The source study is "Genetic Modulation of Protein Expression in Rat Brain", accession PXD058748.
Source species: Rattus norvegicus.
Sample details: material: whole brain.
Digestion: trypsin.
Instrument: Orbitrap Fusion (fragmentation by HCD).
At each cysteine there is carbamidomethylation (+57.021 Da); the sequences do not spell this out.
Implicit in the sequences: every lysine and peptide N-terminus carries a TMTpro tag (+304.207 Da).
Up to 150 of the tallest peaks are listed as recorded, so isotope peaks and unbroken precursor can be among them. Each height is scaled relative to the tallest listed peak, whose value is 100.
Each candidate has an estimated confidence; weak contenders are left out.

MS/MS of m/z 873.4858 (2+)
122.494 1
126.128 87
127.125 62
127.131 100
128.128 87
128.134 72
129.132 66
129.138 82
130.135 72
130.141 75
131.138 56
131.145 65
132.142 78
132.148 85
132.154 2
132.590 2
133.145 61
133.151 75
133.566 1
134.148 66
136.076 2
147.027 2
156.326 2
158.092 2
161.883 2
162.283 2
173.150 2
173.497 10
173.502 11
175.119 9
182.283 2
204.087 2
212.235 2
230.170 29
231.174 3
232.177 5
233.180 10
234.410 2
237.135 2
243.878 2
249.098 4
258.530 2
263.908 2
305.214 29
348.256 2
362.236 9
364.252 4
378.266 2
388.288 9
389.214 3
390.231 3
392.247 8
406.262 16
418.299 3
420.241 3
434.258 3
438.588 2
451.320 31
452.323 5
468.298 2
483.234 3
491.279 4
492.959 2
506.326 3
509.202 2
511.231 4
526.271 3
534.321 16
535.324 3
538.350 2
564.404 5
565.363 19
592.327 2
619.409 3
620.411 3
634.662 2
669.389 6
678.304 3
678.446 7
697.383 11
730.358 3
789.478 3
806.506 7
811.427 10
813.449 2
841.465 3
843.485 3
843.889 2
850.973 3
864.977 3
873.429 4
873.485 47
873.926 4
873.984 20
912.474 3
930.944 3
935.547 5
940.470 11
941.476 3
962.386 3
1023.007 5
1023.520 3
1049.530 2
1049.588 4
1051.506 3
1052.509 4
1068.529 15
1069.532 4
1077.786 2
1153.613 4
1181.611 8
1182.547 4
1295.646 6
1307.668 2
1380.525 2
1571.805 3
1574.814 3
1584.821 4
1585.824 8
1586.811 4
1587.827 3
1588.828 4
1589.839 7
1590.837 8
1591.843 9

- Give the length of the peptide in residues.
  9 residues.

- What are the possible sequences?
  TQYNEQINK
Confidence: very strong, 99%
Runners-up: none

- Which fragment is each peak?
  {"451.320": "y1", "565.363": "y2", "678.446": "y3", "806.506": "y4", "935.547": "y5", "1049.588": "y6", "406.262": "b1", "534.321": "b2", "697.383": "b3", "811.427": "b4", "940.470": "b5", "1068.529": "b6", "1181.611": "b7", "1295.646": "b8", "789.478": "y4-NH3", "1051.506": "b6-NH3", "378.266": "a1", "506.326": "a2", "669.389": "a3", "912.474": "a5", "1153.613": "a7", "864.977": "parent-NH3++", "873.485": "parent++", "136.076": "immonium Y", "305.214": "intact tag", "126.128": "reporter ion", "127.125": "reporter ion", "127.131": "reporter ion", "128.128": "reporter ion", "128.134": "reporter ion", "129.132": "reporter ion", "129.138": "reporter ion", "130.135": "reporter ion", "130.141": "reporter ion", "131.138": "reporter ion", "131.145": "reporter ion", "132.142": "reporter ion", "132.148": "reporter ion", "132.154": "reporter ion", "133.145": "reporter ion", "133.151": "reporter ion", "134.148": "reporter ion", "452.323": "y1 isotope", "535.324": "b2 isotope", "873.984": "parent++ isotope", "941.476": "b5 isotope", "1052.509": "b6-NH3 isotope", "1069.532": "b6 isotope"}